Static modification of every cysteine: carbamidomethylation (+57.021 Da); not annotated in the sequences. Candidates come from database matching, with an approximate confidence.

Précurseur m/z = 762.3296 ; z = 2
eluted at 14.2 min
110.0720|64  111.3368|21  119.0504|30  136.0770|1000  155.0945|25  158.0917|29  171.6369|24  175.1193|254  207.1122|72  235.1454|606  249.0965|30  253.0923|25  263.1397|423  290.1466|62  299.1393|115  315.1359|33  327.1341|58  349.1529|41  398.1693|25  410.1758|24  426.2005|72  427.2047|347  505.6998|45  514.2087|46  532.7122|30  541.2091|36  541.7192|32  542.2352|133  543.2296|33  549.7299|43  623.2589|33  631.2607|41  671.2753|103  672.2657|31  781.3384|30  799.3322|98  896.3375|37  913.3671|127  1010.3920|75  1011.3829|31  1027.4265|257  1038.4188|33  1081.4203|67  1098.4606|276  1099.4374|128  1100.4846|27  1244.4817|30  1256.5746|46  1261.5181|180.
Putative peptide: VYYANNQEDHDR
Est. probability: 99%
Competing matches: none
PTMs: none
Backbone bonds with an ion: 10 of 11
From protein: Endolytic murein transglycosylase (mltG, Q8CYJ8)
Residues: 529-540
Neutral mass: 1522.645 Da
Fragment assignments: 136.0770 is Imm-Y | 235.1454 is a2 | 263.1397 is b2 | 427.2047 is y3 | 1098.4606 is y9 | 1027.4265 is y8 | 175.1193 is y1 | 1261.5181 is y10 | 542.2352 is y4 | 913.3671 is y7 | 299.1393 is internal-YY-28 | 671.2753 is y5 | 799.3322 is y6 | 1010.3920 is y8-17 | 426.2005 is b3 | 1081.4203 is y9-17 | 110.0720 is Imm-H | 290.1466 is y2 | 327.1341 is internal-YY | 514.2087 is y8^2+ | 505.6998 is y8-17^2+ | 549.7299 is y9^2+ | 349.1529 is internal-YAN | 631.2607 is y10^2+ | 896.3375 is y7-17 | 541.2091 is y9-17^2+ | 1244.4817 is y10-17 | 158.0917 is y1-17 | 398.1693 is internal-YYA | 253.0923 is internal-DH | 410.1758 is y3-17

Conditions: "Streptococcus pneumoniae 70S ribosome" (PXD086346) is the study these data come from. Source species: Streptococcus pneumoniae TIGR4. Purified 70S ribosomes were lysed in LDS buffer with nuclease. 20 µg of protein was run partway into a 10% Bis-Tris gel and Coomassie stained. Each lane was cut into three slices and digested with trypsin. LC-MS/MS on a Q Exactive HF. Experimental condition: strain: TIGR4; material: purified 70S ribosome; genotype: wild type; extract: in-gel trypsin digest, three gel slices. The digesting enzyme was trypsin. Instrument used: Q Exactive HF.